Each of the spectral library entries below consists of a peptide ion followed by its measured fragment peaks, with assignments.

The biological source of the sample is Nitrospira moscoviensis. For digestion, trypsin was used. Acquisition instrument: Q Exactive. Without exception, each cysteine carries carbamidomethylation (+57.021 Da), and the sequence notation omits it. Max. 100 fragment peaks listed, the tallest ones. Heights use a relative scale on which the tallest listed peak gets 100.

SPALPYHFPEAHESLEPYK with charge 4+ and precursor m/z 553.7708
157.096	77	a2
157.132	48	?
166.059	6	?
169.096	56	?
170.077	6	?
173.128	20	?
175.118	8	?
183.148	9	?
185.091	57	b2
185.127	12	?
193.096	12	?
199.106	7	?
201.122	24	?
209.103	11	?
227.101	20	?
233.127	70	?
238.116	8	b3-H2O
239.094	13	?
240.094	11	?
241.091	12	?
252.541	6	?
256.127	53	b3
257.138	33	?
261.121	35	?
269.163	11	?
282.180	25	PAL internal
285.133	40	?
294.181	7	?
301.127	20	?
310.175	22	y2
317.450	5	?
326.181	7	?
329.122	7	?
338.141	8	?
340.180	28	?
369.214	11	b4
389.180	8	?
398.180	44	PYH internal
407.228	100	y3
425.179	7	AHES internal
448.196	17	YHF internal
476.194	14	?
487.745	13	?
501.742	14	y8++
514.294	7	?
518.259	16	y4-H2O
528.594	7	y13+++
528.920	8	?
536.268	8	y4
537.270	15	y9++
537.760	8	?
542.294	17	PALPY internal
545.245	15	PYHF internal
564.242	12	PEAHE internal
586.603	8	?
596.259	10	?
611.299	8	?
615.289	15	y15+++
645.798	8	?
650.309	44	y11++
679.354	15	PALPYH internal
680.502	7	?
719.322	23	?
723.848	18	y12++
724.346	29	y12++ iso1
736.383	30	y6
764.355	11	?
792.376	15	y13++
842.393	7	?
847.409	11	y7-H2O
865.418	36	y7
893.395	33	?
922.927	9	?
1002.489	9	y8
1014.464	8	?
1040.462	11	?
1073.510	14	y9
1299.618	25	y11
1446.696	9	y12
1447.675	9	?
Confidence: confident, 99%